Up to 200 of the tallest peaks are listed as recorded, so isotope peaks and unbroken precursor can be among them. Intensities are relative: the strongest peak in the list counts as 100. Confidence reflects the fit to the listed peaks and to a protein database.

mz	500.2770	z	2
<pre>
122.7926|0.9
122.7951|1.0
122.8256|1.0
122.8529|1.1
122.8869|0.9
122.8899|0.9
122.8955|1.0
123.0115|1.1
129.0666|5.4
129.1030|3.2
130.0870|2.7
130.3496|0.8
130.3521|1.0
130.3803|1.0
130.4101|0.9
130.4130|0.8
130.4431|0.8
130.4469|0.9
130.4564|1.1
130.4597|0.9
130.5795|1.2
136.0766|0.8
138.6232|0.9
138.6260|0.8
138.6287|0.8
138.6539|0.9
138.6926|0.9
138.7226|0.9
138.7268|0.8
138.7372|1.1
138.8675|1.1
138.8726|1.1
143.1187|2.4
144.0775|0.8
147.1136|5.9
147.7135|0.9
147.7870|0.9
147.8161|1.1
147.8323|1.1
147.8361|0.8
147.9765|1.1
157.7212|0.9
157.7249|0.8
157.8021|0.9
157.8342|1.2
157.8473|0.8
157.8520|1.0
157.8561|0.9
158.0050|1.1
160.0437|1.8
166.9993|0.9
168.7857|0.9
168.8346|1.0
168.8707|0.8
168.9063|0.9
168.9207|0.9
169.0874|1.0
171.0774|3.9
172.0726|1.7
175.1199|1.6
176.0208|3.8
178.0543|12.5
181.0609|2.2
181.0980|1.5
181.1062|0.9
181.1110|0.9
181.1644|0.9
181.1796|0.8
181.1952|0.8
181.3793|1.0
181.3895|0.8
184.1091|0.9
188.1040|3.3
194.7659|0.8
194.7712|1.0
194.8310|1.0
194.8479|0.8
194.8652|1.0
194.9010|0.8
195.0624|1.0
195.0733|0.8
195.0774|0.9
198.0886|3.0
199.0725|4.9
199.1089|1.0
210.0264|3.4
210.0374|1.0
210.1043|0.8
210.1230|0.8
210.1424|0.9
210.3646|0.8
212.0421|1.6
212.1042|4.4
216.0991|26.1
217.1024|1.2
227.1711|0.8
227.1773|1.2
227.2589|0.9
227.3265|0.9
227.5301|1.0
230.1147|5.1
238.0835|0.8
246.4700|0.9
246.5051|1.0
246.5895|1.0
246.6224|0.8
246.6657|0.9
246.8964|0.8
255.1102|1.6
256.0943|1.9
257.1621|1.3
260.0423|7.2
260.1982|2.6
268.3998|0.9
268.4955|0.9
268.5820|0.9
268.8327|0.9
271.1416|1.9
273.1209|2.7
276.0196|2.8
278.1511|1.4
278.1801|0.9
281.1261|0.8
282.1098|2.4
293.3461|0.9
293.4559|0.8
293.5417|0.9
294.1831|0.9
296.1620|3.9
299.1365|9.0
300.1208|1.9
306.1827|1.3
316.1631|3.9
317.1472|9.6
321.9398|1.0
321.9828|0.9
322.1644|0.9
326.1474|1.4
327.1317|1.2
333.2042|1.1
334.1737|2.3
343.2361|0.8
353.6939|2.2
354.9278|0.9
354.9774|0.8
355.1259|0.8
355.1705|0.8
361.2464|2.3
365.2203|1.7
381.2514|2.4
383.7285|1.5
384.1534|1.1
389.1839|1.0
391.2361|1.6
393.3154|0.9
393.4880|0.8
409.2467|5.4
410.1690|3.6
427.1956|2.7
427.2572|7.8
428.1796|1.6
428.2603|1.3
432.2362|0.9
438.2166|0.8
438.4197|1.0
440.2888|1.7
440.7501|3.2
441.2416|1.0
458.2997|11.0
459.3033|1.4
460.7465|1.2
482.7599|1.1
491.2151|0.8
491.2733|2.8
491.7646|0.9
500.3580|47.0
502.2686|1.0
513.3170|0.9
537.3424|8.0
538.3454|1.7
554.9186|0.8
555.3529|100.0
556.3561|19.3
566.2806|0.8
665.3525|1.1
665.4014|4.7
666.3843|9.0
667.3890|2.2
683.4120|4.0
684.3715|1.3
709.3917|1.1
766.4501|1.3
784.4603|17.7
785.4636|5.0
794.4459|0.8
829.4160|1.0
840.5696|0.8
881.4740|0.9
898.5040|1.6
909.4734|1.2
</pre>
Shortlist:
1) TNTQPPTIK, confident
Precursor error: -0.2 ppm; Matched intensity: 55%; Precursor neutral mass: 998.539 Da; Order not fixed by the main ion series: none
Fragment assignments: 129.1030 [y1-18], 130.0870 [y1-17], 147.1136 [y1], 181.0980 [internal PT-18], 188.1040 [a2], 198.0886 [b2-18], 199.0725 [b2-17], 199.1089 [internal PT], 212.1042 [internal TQ-18], 216.0991 [b2], 217.1024 [b2 isotope], 230.1147 [internal TQ], 260.1982 [y2], 278.1511 [internal PPT-18], 278.1801 [y5(2+)], 296.1620 [internal PPT], 299.1365 [b3-18], 300.1208 [b3-17], 317.1472 [b3], 333.2042 [y6-18(2+)], 343.2361 [y3-18], 361.2464 [y3], 383.7285 [y7-18(2+)], 409.2467 [internal PPTI], 427.1956 [b4-18], 428.1796 [b4-17], 440.2888 [y4-18], 440.7501 [y8-18(2+)], 441.2416 [y8-17(2+)], 458.2997 [y4], 459.3033 [y4 isotope], 491.2733 [prec-18(2+)], 491.7646 [prec-17(2+)], 537.3424 [y5-18], 538.3454 [y5-18 isotope], 555.3529 [y5], 556.3561 [y5 isotope], 665.4014 [y6-18], 666.3843 [y6-17], 667.3890 [y6-17 isotope], 683.4120 [y6], 766.4501 [y7-18], 784.4603 [y7], 785.4636 [y7 isotope], 881.4740 [y8-17], 898.5040 [y8]

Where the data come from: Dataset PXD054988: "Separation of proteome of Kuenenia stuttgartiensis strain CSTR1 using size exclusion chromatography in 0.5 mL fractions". This one is from Candidatus Kuenenia stuttgartensis. Sample details: run type: fraction series; strain: CSTR1; material: cell extract; extract: size exclusion fraction F4 (0.5 mL); fraction: F4. Digestion was done with trypsin. Fragmentation: HCD; instrument: Orbitrap Fusion.